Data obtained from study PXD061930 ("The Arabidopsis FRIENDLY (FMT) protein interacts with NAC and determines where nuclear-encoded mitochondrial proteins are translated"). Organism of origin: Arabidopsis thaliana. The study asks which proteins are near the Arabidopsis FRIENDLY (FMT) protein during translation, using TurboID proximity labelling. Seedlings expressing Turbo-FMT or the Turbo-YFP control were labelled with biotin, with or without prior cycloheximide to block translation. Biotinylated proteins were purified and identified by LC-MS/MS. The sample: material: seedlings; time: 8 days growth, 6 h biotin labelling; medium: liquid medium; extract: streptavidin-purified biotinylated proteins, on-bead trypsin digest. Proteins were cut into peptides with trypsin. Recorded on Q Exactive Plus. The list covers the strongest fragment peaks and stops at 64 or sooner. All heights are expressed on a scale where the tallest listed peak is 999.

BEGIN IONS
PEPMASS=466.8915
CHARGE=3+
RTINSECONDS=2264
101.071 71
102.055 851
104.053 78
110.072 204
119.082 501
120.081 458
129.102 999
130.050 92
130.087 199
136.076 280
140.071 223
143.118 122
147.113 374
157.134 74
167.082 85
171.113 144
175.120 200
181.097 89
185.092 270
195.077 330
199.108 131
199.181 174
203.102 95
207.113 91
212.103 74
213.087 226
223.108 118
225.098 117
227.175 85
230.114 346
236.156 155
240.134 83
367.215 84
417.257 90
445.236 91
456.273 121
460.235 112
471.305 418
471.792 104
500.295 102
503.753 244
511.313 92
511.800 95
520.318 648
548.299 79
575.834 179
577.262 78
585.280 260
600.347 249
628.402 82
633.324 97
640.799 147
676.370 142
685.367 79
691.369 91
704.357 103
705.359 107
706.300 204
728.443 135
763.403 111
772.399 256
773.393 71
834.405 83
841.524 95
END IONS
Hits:
1) TQYSFSHDASKK (very strong)
Chemical formula: C61H91N17O21
Monoisotopic mass: 1397.6575 Da
Precursor mass error: -3.5 ppm
Explained intensity: 36%
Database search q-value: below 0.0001
Fragment ions:
m/z 147.113: y1
m/z 548.299: y5
m/z 685.367: y6
m/z 772.399: y7
m/z 460.235: y8 2+
m/z 503.753: y9 2+
m/z 585.280: y10 2+
m/z 230.114: b2
m/z 129.102: y1-H2O
m/z 130.087: y1-NH3
m/z 640.799: y11-NH3 2+
m/z 212.103: b2-H2O
m/z 213.087: b2-NH3
m/z 101.071: imm(Q)
m/z 110.072: imm(H)
m/z 120.081: imm(F)
m/z 136.076: imm(Y)
Likely co-fragmented peptide: ETEPTLKEPARK/3 at m/z 466.92, with y4 471.305, y5 600.347, y6 728.443, y7 841.524